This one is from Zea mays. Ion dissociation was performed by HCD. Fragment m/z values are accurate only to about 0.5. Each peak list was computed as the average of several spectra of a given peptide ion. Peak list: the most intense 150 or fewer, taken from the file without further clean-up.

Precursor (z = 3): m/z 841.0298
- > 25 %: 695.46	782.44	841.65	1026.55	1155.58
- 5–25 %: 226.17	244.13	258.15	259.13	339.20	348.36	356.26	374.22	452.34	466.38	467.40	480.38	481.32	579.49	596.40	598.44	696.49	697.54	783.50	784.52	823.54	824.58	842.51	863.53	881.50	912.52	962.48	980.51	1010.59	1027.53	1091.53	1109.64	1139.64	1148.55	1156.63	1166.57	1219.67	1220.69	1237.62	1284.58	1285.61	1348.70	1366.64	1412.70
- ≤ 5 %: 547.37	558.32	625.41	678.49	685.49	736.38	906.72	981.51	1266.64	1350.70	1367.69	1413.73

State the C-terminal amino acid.
The residue is arginine (R).

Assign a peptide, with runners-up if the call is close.
ENLSGQHDVEGAEEDESPFEFR - 99%

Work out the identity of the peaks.
b2-H2O or y3^2+ (226.17), b2 (244.13), b3-H2O (339.20), y5^2+ (348.36), y4 (598.44), y5 (695.46), y5 M+1 (696.49), y6 (782.44), y6 M+1 (783.50), b8-H2O (863.53), b8 (881.50), b18^2+ or b9-H2O (962.48), b9 (980.51), b9 M+1 (981.51), y8 (1026.55), y8 M+1 (1027.53), b10-H2O or b20-H2O^2+ (1091.53), b10 (1109.64), y20^2+ (1139.64), b11-H2O (1148.55), y9 (1155.58), y9 M+1 (1156.63), b11 (1166.57), b12 (1237.62), y10-H2O (1266.64), y10 (1284.58), y10 M+1 (1285.61), b13-H2O (1348.70), b13 (1366.64), b13 M+1 (1367.69), y12 (1412.70), y12 M+1 (1413.73)

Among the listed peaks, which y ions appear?
y4, y5, y6, y8, y9, y10, y12 and y20.

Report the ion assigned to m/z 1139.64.
It is y20^2+ at m/z 1139.64: the last 20 residues (LSGQHDVEGAEEDESPFEFR), charge 2+.

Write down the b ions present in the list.
b2, b8, b9, b10, b11, b12 and b13.